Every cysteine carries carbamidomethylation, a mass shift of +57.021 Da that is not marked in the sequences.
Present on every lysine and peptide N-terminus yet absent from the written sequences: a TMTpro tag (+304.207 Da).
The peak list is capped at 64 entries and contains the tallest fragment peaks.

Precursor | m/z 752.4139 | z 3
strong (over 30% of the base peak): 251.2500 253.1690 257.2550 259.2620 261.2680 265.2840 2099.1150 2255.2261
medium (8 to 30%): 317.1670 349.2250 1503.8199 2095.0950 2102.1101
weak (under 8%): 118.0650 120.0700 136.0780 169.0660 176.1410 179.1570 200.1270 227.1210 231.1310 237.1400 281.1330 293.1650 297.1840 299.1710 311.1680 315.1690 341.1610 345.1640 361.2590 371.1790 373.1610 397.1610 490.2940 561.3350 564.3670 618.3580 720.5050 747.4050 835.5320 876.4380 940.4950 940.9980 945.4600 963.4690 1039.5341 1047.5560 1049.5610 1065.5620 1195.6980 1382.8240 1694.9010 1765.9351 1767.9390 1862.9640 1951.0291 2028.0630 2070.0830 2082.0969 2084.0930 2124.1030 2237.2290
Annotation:
  720.5050 y3 +KLR
  835.5320 y4 +D
  1694.9010 y12
  1765.9351 y13 +A
  940.4950 y14^2 +N
  490.2940 b2 +AN
  561.3350 b3 +A
  618.3580 b4 +G
  747.4050 b5 +E
  876.4380 b6 +E
  963.4690 b7 +S
  1862.9640 y14-NH3
  945.4600 b7-H2O
  1951.0291 b13-NH3
  2255.2261 prec
  940.9980 y14^2 iso1
First choice: ANAGEESVMNLDKLR - 90%
Modifications: only the fixed ones; Theoretical neutral mass: 2254.2237 Da; Precursor mass error: -1.7 ppm; Intensity explained: 11%; Backbone bonds with an ion: 9 of 14; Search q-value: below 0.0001; Observed mass: 2254.220 Da

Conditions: The sample comes from Cricetulus griseus. The sample: run type: fraction series; strain: CHO-K1 GS; material: cells; extract: tryptic peptides, high pH reversed-phase fraction; fraction: fraction 3. Proteins were subjected to digestion with trypsin. MS instrument: timsTOF Pro.